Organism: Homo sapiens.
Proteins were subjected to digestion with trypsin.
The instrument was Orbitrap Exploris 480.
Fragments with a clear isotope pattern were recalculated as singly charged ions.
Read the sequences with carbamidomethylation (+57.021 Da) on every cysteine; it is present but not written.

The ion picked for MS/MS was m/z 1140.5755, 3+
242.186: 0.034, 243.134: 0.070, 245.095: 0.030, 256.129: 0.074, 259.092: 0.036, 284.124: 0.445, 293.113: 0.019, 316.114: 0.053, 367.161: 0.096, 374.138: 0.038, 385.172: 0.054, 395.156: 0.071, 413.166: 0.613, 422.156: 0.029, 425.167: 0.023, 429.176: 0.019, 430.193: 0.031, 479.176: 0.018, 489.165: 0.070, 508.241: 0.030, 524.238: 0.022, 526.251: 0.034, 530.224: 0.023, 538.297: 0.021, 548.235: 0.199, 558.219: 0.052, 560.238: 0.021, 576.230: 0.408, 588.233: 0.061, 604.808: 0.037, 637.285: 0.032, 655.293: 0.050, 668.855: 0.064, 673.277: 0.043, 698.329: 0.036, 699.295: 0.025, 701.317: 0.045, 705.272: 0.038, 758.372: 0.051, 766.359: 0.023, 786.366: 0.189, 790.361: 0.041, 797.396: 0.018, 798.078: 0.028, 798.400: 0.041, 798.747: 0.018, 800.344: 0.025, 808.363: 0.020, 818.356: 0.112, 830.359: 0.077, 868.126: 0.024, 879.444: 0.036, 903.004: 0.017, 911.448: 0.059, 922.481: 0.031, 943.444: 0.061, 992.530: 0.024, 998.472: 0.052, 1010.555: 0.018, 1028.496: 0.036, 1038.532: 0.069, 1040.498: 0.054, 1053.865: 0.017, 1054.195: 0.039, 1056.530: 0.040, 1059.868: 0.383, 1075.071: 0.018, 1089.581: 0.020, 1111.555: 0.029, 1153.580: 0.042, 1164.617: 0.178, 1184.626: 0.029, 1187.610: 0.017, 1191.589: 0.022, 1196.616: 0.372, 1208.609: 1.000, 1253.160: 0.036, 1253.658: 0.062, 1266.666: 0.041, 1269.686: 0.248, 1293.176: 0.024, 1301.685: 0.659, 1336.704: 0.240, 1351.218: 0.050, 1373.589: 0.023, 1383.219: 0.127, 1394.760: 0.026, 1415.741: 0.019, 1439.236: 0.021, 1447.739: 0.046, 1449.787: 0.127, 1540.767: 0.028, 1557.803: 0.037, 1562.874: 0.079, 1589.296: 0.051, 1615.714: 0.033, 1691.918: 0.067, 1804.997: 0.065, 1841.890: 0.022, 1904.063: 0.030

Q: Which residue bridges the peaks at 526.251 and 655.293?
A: A gap of 129.042 fits glutamate (E), residue mass 129.043.

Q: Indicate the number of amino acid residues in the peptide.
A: Length: 29 residues.

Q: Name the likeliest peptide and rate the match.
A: ELPGEEYPLPM[+15.9949]EDVLELLKPLSNVCSLYR
Match probability: 99%

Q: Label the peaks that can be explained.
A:
  1208.609 y10+
  1301.685 y22++
  413.166 internal PGEE
  284.124 internal PGE
  576.230 internal PGEEY
  1059.868 y27+++
  1196.616 y20++
  1269.686 y22-CH4SO++
  1336.704 y11+
  1164.617 y20-CH4SO++
  1449.787 y12+
  1383.219 y23++
  818.356 b7+
  1562.874 y13+
  489.165 internal PM[+15.9949]ED
  243.134 b2+
  1691.918 y14+
  1804.997 y15+
  668.855 y11++
  1253.658 y21++ isotope
  588.233 internal PM[+15.9949]EDV
  911.448 y7+
  316.114 internal GEE
  998.472 y8+
  1589.296 y27++
  1351.218 y23-CH4SO++
  655.293 b6+
  1447.739 y24++
  701.317 internal PM[+15.9949]EDVL
  790.361 a7+
  374.138 internal PM[+15.9949]E
  604.808 y10++
  698.329 y5+
  1253.160 y21++
  259.092 internal EE
  1028.496 b9+
  526.251 b5+
  242.186 internal LK
  1615.714 b14+
  637.285 b6-H2O+
  508.241 b5-H2O+
  245.095 internal PM[+15.9949]
  1904.063 y16+
  422.156 internal EEY
  1111.555 y9+
  1540.767 y26++
  800.344 b7-H2O+
  1293.176 y22-NH3++
  1191.589 y10-NH3+
  1439.236 y24-NH3++
  538.297 y4+
  293.113 internal EY
  1415.741 y24-CH4SO++
  479.176 internal GEEY
  797.396 y6+
  903.004 y15++
  1187.610 y20-H2O++